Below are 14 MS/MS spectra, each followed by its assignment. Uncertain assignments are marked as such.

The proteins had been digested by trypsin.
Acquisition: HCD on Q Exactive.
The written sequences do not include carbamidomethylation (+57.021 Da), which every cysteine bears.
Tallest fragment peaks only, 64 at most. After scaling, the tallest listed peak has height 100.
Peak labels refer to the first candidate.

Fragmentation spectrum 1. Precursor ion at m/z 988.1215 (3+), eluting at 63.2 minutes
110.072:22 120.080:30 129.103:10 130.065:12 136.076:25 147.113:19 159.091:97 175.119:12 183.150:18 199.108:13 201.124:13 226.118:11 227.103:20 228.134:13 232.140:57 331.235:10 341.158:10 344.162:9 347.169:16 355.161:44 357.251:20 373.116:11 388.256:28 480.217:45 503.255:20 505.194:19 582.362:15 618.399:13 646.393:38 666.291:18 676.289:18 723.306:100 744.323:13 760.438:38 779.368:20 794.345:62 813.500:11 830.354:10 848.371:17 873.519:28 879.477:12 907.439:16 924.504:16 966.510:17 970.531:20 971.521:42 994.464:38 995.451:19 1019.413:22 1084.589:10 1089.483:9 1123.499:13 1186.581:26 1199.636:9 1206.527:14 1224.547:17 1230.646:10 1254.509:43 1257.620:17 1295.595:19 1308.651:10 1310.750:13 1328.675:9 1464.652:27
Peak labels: 147.113 -> y1; 331.235 -> y3; 388.256 -> y4; 879.477 -> y8; 966.510 -> y9; 1328.675 -> y13; 1019.413 -> b11; 129.103 -> y1-H2O; 373.116 -> b4-H2O; 120.080 -> Imm-F; 136.076 -> Imm-Y
ID: EM[+15.9949]GGAGGEVTNPEQ[+0.9840]LFAAGYSACFLGALK [low, 60%]; or EM[+15.9949]GGAGGEVTN[+0.9840]PEQLFAAGYSACFLGALK [very low, 20%]; or EM[+15.9949]GGAGGEVTNPEQLFAAGYSACFLGALK at M+1 [very low, 5%]

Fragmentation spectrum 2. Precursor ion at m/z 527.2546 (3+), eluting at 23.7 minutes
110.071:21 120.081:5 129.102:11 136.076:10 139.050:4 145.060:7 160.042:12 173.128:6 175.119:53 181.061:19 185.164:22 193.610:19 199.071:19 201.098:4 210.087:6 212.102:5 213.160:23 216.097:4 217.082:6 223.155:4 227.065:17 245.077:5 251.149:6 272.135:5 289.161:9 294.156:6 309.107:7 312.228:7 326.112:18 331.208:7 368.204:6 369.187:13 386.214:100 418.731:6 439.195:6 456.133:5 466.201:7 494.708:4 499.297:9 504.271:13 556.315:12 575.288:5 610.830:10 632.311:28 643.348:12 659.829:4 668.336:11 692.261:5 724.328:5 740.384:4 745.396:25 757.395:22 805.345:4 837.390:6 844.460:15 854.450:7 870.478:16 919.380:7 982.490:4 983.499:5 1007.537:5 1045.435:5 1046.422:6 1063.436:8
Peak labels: 175.119 -> y1; 289.161 -> y2; 386.214 -> y3; 193.610 -> y3^2; 499.297 -> y4; 556.315 -> y5; 643.348 -> y6; 757.395 -> y7; 870.478 -> y8; 1007.537 -> y9; 504.271 -> y9^2; 610.830 -> y12^2; 668.336 -> y13^2; 245.077 -> b2; 272.135 -> y2-NH3; 368.204 -> y3-H2O; 369.187 -> y3-NH3; 659.829 -> y13-NH3^2; 227.065 -> b2-H2O; 456.133 -> b5-H2O; 692.261 -> b7-H2O; 805.345 -> b8-H2O; 919.380 -> b9-H2O; 1063.436 -> b11-H2O; 217.082 -> a2; 145.060 -> int. SG; 212.102 -> int. PN; 223.155 -> int. HL-CO; 251.149 -> int. HL; 294.156 -> int. GVH; 110.071 -> Imm-H
ID: EDN[+0.9840]GGVHLNSGIPNR [fairly high, 90%]

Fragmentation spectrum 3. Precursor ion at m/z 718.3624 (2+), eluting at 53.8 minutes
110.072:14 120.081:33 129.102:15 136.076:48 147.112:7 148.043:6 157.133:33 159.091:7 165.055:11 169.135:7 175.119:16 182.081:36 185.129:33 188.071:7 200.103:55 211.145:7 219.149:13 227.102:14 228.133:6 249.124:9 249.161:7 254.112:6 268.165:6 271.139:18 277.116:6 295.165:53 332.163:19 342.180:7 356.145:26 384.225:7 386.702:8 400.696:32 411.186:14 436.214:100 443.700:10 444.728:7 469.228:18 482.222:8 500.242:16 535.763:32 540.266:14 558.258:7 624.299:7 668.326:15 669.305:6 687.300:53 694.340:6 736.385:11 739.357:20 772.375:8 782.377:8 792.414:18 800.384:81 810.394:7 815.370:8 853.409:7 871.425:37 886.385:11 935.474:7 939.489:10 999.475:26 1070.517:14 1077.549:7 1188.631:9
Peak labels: 182.081 -> y1; 295.165 -> y2; 185.129 -> b2; 332.163 -> b3; 558.258 -> b5; 687.300 -> b6; 800.384 -> b7; 871.425 -> b8; 999.475 -> b9; 1070.517 -> b10; 268.165 -> b3-CH4SO; 736.385 -> b7-CH4SO; 782.377 -> b7-H2O; 853.409 -> b8-H2O; 1077.549 -> b11-CH4SO; 157.133 -> a2; 271.139 -> int. AQA; 356.145 -> int. PEE; 384.225 -> int. IAQA; 469.228 -> int. PEEI; 540.266 -> int. PEEIA; 668.326 -> int. PEEIAQ; 136.076 -> Imm-Y
ID: LAM[+15.9949]PEEIAQAALY [high, 99%]

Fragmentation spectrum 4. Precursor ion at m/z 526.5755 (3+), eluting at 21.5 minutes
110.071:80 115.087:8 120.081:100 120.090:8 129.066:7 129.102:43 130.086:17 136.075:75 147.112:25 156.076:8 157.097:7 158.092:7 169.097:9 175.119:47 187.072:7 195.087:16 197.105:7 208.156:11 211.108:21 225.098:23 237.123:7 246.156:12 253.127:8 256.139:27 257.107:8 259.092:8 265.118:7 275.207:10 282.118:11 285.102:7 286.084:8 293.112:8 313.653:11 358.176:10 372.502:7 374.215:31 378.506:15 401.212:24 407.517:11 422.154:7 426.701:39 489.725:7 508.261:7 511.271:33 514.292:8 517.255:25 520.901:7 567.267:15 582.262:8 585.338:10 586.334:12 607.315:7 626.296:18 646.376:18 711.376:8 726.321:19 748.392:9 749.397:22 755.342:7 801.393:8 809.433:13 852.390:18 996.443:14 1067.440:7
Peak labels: 175.119 -> y1; 246.156 -> y2; 374.215 -> y3; 511.271 -> y4; 256.139 -> y4^2; 626.296 -> y5; 313.653 -> y5^2; 755.342 -> y6; 852.390 -> y7; 426.701 -> y7^2; 996.443 -> y9; 567.267 -> y10^2; 407.517 -> y11^3; 211.108 -> b2; 358.176 -> b3; 582.262 -> b5; 726.321 -> b7; 1067.440 -> b10; 158.092 -> y1-NH3; 489.725 -> y9-H2O^2; 520.901 -> prec-NH3^3; 195.087 -> int. HG; 225.098 -> int. SH; 282.118 -> int. SHG; 110.071 -> Imm-H; 120.081 -> Imm-F
ID: LN[-17.0265]FSHGSPEDHQAR [medium, 75%]; or something unlisted [very low, 25%]

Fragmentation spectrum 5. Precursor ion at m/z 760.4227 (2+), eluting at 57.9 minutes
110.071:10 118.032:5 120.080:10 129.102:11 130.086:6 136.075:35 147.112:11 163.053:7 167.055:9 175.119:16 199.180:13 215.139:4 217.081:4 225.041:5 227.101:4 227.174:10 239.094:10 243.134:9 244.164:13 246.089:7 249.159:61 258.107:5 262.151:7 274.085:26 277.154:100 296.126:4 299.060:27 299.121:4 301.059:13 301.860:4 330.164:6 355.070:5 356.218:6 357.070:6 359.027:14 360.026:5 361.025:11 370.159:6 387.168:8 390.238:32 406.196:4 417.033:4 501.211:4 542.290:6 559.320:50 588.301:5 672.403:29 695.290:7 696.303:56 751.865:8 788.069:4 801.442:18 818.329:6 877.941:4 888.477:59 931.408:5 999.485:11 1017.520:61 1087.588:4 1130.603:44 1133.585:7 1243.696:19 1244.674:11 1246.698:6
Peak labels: 175.119 -> y1; 262.151 -> y2; 559.320 -> y5; 672.403 -> y6; 801.442 -> y7; 888.477 -> y8; 1017.520 -> y9; 1130.603 -> y10; 1243.696 -> y11; 277.154 -> b2; 390.238 -> b3; 542.290 -> y5-NH3; 249.159 -> a2; 199.180 -> int. LL-CO; 215.139 -> int. LE-CO; 217.081 -> int. ES; 227.174 -> int. LL; 243.134 -> int. LE; 330.164 -> int. LES; 356.218 -> int. LLE; 136.075 -> Imm-Y
ID: LYLLESELPSLSR [high, 99%]

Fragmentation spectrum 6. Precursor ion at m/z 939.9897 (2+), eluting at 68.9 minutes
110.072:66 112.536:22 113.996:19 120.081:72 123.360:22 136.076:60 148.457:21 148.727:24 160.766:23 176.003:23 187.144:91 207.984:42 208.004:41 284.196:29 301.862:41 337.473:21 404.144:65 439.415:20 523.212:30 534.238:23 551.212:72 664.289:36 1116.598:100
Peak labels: nothing assigned
ID: no reliable match

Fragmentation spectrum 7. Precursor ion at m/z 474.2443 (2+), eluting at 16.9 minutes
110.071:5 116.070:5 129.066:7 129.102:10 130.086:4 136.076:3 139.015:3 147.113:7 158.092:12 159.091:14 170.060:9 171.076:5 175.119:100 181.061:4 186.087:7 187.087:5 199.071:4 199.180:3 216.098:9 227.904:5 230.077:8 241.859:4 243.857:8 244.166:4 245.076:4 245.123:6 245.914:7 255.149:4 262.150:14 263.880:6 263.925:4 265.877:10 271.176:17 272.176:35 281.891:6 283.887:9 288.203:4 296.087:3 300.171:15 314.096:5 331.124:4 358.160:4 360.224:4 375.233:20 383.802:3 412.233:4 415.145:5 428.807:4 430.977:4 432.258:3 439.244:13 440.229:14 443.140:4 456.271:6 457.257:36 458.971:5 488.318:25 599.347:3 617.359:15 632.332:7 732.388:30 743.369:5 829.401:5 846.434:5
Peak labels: 175.119 -> y1; 262.150 -> y2; 375.233 -> y3; 488.318 -> y4; 617.359 -> y5; 732.388 -> y6; 846.434 -> y7; 216.098 -> b2; 331.124 -> b3; 158.092 -> y1-NH3; 245.123 -> y2-NH3; 599.347 -> y5-H2O; 829.401 -> y7-NH3; 199.071 -> b2-NH3; 314.096 -> b3-NH3; 443.140 -> b4-NH3; 230.077 -> int. ND; 245.076 -> int. DE; 358.160 -> int. DEL
ID: TNDELISR [high, 99%]

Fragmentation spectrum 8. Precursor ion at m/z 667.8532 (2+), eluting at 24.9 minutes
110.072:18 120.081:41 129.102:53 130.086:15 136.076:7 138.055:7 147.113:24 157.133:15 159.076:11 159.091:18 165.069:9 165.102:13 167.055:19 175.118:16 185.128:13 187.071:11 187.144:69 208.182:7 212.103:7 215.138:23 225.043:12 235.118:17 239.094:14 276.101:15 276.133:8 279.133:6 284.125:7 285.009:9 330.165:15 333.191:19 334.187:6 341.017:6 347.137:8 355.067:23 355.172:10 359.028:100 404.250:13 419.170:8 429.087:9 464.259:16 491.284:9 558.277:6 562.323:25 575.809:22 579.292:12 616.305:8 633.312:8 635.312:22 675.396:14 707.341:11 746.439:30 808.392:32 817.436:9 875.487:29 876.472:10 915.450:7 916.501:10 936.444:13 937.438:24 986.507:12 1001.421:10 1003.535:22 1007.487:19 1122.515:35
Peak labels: 147.113 -> y1; 404.250 -> y4; 491.284 -> y5; 562.323 -> y6; 675.396 -> y7; 746.439 -> y8; 875.487 -> y9; 1003.535 -> y10; 185.128 -> b2; 129.102 -> y1-H2O; 130.086 -> y1-NH3; 986.507 -> y10-NH3; 157.133 -> a2
ID: LAM[+15.9949]QEAIASSGLK [high, 99%]

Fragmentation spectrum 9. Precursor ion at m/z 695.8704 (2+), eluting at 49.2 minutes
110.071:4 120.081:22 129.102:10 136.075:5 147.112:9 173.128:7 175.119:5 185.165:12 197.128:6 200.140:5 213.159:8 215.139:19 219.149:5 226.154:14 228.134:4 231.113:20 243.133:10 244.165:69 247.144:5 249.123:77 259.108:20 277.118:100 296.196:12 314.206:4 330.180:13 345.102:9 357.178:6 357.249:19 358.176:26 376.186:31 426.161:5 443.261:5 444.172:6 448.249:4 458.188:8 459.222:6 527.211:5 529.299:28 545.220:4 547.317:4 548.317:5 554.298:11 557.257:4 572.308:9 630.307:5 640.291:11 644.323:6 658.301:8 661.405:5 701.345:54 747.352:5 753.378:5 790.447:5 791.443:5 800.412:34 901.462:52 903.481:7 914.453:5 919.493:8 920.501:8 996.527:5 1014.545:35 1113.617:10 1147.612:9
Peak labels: 147.112 -> y1; 244.165 -> y2; 357.249 -> y3; 529.299 -> y5; 644.323 -> y6; 701.345 -> y7; 800.412 -> y8; 901.462 -> y9; 1014.545 -> y10; 1113.617 -> y11; 277.118 -> b2; 376.186 -> b3; 129.102 -> y1-H2O; 226.154 -> y2-H2O; 996.527 -> y10-H2O; 259.108 -> b2-H2O; 358.176 -> b3-H2O; 572.308 -> b5-H2O; 249.123 -> a2; 185.165 -> int. VL-CO; 197.128 -> int. LT-H2O; 213.159 -> int. VL; 215.139 -> int. LT; 219.149 -> int. FV-CO; 247.144 -> int. FV; 296.196 -> int. VLT-H2O; 314.206 -> int. VLT; 345.102 -> int. GDGD; 120.081 -> Imm-F
ID: EFVLTVGDGDLPK at M+1 [high, 99%]

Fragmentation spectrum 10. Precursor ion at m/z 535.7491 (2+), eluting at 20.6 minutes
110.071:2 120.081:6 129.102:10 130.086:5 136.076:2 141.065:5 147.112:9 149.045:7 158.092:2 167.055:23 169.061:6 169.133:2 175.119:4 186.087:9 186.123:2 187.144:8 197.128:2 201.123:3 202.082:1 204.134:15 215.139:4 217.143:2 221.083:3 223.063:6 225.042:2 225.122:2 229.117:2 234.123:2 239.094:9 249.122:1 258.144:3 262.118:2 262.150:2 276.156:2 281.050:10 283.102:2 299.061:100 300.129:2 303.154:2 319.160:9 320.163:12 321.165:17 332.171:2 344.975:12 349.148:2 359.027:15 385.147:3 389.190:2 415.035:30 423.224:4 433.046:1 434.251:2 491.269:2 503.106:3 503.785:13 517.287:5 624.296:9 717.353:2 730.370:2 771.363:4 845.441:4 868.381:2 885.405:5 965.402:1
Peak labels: 147.112 -> y1; 276.156 -> y2; 423.224 -> y3; 624.296 -> y5; 771.363 -> y6; 885.405 -> y7; 186.087 -> b2; 300.129 -> b3; 129.102 -> y1-H2O; 130.086 -> y1-NH3; 258.144 -> y2-H2O; 868.381 -> y7-NH3; 169.061 -> b2-NH3; 283.102 -> b3-NH3; 158.092 -> a2; 120.081 -> Imm-F
ID: ANNFSNFEK [high, 99%]

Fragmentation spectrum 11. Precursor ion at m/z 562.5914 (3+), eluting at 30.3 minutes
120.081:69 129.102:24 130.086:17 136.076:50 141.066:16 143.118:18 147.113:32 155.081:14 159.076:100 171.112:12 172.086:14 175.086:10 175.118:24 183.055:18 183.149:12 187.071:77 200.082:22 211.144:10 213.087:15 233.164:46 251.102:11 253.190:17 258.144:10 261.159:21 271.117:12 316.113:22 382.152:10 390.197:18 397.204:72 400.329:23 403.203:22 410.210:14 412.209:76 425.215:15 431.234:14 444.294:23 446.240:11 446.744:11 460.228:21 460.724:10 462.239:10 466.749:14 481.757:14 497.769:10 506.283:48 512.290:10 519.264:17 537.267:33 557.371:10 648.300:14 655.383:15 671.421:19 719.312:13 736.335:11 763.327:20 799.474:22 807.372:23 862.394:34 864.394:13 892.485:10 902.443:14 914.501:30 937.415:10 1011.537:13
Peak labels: nothing assigned
ID: none found

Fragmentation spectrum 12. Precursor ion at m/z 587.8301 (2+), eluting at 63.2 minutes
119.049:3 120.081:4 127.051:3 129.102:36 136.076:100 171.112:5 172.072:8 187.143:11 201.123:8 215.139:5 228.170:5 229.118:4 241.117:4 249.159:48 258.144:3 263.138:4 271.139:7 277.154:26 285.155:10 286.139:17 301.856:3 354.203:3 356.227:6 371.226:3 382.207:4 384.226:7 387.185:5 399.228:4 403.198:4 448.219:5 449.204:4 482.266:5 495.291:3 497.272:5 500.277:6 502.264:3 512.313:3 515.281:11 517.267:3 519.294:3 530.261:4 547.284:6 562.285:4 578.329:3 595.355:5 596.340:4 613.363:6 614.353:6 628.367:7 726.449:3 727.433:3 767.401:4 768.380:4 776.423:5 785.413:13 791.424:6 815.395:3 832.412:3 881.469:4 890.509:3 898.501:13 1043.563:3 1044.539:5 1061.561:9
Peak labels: 519.294 -> y4; 776.423 -> y7; 1061.561 -> y10; 229.118 -> b2; 286.139 -> b3; 129.102 -> y1-H2O; 502.264 -> y4-NH3; 1044.539 -> y10-NH3; 201.123 -> a2; 258.144 -> a3
ID: IDGLSGIKPM[+15.9949]K [low, 40%]; or something unlisted [low, 60%]

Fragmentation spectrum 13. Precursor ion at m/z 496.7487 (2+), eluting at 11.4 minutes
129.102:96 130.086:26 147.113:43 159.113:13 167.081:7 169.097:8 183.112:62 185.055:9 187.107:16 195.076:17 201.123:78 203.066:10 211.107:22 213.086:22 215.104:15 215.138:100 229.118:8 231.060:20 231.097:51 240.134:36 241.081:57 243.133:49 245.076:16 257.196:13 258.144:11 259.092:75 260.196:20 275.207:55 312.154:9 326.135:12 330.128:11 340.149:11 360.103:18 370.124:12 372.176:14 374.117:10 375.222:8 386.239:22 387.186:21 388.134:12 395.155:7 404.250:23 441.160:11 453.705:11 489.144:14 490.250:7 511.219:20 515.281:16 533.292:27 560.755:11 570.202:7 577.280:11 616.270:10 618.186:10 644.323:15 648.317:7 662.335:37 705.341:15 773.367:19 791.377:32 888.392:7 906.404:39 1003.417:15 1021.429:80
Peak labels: 147.113 -> y1; 260.196 -> y2; 375.222 -> y3; 490.250 -> y4; 577.280 -> y5; 648.317 -> y6; 705.341 -> y7; 187.107 -> b2; 129.102 -> y1-H2O; 130.086 -> y1-NH3; 169.097 -> b2-H2O; 159.113 -> a2
ID: VSTGASN[+0.9840]DIK [fairly high, 90%]

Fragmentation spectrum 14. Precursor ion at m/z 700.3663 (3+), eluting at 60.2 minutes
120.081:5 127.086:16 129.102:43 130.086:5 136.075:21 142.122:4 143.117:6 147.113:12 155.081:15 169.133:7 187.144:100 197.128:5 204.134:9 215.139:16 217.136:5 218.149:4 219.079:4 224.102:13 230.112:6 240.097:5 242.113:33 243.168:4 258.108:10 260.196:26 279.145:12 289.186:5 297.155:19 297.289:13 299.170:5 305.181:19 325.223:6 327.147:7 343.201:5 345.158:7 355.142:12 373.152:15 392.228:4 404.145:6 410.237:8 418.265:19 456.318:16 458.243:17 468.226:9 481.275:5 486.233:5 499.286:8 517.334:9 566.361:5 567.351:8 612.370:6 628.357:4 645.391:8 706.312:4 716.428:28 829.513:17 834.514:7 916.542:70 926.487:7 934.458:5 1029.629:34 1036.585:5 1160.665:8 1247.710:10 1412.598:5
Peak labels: 260.196 -> y2; 456.318 -> y4; 834.514 -> y7; 1036.585 -> y8; 215.139 -> b2; 343.201 -> b3; 243.168 -> y2-NH3; 567.351 -> y5-NH3; 934.458 -> y15-NH3^2; 197.128 -> b2-H2O; 187.144 -> a2; 325.223 -> int. PVK; 136.075 -> Imm-Y
ID: TIQEYADEIW[+15.9949]HIQPVKL [low, 40%]; or something unlisted [low, 60%]